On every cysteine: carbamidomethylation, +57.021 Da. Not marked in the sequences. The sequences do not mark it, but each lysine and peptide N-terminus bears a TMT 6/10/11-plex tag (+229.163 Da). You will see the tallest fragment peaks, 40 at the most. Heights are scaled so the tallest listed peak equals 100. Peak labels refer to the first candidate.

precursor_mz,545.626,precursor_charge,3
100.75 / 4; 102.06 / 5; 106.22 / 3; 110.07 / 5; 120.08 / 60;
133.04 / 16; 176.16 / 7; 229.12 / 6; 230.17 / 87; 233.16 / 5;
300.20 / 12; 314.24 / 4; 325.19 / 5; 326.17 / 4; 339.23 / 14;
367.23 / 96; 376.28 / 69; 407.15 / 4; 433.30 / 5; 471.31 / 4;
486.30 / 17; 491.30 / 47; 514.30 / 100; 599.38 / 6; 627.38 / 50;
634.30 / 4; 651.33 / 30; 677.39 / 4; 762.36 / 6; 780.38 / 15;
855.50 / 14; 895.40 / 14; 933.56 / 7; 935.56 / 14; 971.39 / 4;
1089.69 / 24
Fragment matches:
y1 376.28
y2 491.30
y3 651.33
y4 780.38
y5 895.40
b1 367.23
b2 514.30
b3 627.38
b5 855.50
y3-NH3 634.30
y4-H2O 762.36
a1 339.23
a2 486.30
internal LD 229.12
imm E 102.06
imm H 110.07
imm F 120.08
imm C(cam) 133.04
tag ion 230.17
ID: HFILDECDK
Estimated probability: 99%
Chemical formula: C67[13C]8H117N15[15N]2O21S; Monoisotopic mass: 1633.8540 Da; Explained intensity: 85%; Bonds covered: 8 of 8; Precursor neutral mass: 1633.856 Da; Stretches of unproven order: none

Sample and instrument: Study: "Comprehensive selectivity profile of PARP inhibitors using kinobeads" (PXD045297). Source species: Homo sapiens. Recorded for this sample: material: lysate mix of HEK293, K-562, HepG2 cells and placenta; method: kinobeads pull-down, TMT labelled. Digestion enzyme: trypsin.